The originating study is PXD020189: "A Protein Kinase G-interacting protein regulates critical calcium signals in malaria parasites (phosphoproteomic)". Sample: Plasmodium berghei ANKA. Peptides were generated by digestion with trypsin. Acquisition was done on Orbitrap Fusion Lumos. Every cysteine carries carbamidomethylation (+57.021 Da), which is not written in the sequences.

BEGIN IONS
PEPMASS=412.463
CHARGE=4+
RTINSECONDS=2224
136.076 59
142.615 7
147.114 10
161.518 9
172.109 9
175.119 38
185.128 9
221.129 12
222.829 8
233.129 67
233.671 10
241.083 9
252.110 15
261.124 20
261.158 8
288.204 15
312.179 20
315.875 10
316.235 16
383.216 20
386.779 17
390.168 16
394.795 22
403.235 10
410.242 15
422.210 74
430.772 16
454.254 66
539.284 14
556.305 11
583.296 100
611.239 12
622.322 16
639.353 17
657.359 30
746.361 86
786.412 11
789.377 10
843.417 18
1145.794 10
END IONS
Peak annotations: y5 (583.30), y6 (746.36), y7^2+ (422.21), internal PY-CO (233.13), y4 (454.25), Imm-Y (136.08), y1 (175.12), b6 (657.36), internal PY (261.12), y2 (312.18), y3 (383.22), y7 (843.42), b6-H2O (639.35), internal PYE (390.17), b4-NH3 (410.24), b5-NH3 (539.28), b5 (556.31), b7-H2O (786.41)
Best candidate: KAVQETFPYEAAHR [99%]
Modifications: none; Chemical formula: C74H111N21O22; Theoretical neutral mass: 1645.8213 Da; Share of listed intensity explained: 72%; Bond coverage: 9 of 13; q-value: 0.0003; Protein: Erythrocyte membrane-associated antigen, putative (PBANKA_0801200, A0A509AI48); Location: 1857-1870; Protein's organism: Plasmodium berghei; Neutral mass: 1645.823 Da; Order taken from the database: K1-E5